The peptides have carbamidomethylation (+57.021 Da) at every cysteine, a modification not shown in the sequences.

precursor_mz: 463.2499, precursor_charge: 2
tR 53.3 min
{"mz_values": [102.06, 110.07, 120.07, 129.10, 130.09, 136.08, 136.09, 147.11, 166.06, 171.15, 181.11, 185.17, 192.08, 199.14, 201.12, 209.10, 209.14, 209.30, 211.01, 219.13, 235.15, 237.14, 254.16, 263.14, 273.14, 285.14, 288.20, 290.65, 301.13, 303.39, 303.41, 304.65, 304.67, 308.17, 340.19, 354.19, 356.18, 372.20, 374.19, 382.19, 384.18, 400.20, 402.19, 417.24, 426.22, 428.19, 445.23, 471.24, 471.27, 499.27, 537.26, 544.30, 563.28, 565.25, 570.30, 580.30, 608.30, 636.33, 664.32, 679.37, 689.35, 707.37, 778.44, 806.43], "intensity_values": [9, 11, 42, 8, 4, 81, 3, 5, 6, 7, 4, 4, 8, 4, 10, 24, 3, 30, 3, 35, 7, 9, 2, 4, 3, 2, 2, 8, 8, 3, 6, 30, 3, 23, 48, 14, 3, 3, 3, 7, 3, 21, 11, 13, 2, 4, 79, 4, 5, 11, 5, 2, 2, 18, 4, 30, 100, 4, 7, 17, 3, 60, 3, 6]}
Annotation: y1 +T 120.07; y2 +V 219.13; b2 +AH 209.10; b3 +V 308.17; b4 +H 445.23; b5 +Y 608.30; b5++ 304.65; b6 +V 707.37; b6++ 354.19; b7 +V 806.43; y1-H2O 102.06; y2-H2O 201.12; b6-H2O 689.35; a2 181.11; a4 417.24; a5 580.30; a6 679.37; a7 778.44; int VV-CO 171.15; int VV 199.14; int HV-CO 209.14; int YV-CO 235.15; int HV 237.14; int YV 263.14; int HY-CO 273.14; int HY 301.13; int HVH 374.19; int VHY 400.20; int VHYV 499.27; int HVHY 537.26; immonium H 110.07; immonium Y 136.08
Call: AHVHYVVT
Certainty: high
PTMs: none
Formula: C43H64N12O11
Theoretical neutral mass: 924.4818 Da
Error: +3.8 ppm
Share of listed intensity explained: 75%
Bonds covered: 6 of 7
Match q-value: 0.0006
Measured neutral mass: 924.485 Da
Cleavage: one end was not made by the enzyme
Residues whose order the peaks leave open: A1-H2

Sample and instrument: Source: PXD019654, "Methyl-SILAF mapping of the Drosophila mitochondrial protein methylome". Sample source (organism): Drosophila melanogaster. Digestion was done with trypsin. Acquired with HCD fragmentation.